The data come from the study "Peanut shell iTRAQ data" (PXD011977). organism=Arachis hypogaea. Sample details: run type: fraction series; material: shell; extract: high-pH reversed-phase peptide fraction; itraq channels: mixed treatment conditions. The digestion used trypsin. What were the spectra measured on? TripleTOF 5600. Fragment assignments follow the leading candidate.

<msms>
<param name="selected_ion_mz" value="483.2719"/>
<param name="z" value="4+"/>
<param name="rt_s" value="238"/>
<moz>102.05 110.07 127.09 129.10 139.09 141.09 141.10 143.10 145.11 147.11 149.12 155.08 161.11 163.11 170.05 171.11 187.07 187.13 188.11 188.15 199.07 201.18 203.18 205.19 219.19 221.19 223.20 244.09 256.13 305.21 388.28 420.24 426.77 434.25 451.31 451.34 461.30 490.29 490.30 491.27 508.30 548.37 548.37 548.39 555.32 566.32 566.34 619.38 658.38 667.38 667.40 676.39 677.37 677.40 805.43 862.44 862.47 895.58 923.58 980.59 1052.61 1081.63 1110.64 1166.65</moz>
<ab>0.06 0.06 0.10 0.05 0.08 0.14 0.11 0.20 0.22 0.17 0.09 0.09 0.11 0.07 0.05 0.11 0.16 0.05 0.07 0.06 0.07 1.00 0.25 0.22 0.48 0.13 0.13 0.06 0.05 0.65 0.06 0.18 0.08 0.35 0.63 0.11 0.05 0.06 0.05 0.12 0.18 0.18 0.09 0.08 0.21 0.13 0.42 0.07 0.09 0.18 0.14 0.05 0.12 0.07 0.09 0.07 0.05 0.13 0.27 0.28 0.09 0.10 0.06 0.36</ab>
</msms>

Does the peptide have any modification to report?
Yes, an iTRAQ 8-plex tag on the N-terminus, an iTRAQ 8-plex tag on K3 and an iTRAQ 8-plex tag on K10.

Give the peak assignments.
451.31 → y1
566.34 → y2
667.38 → y3
434.25 → b1
491.27 → b2
923.58 → b3
980.59 → b4
555.32 → b5^2
1166.65 → b6
895.58 → a3
244.09 → GEG internal
676.39 → GK[iTRAQ8plex]GE internal
102.05 → imm(E)
305.21 → whole tag

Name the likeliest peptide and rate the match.
1) [iTRAQ8plex]-EGK[iTRAQ8plex]GEGPTDK[iTRAQ8plex]: 0.99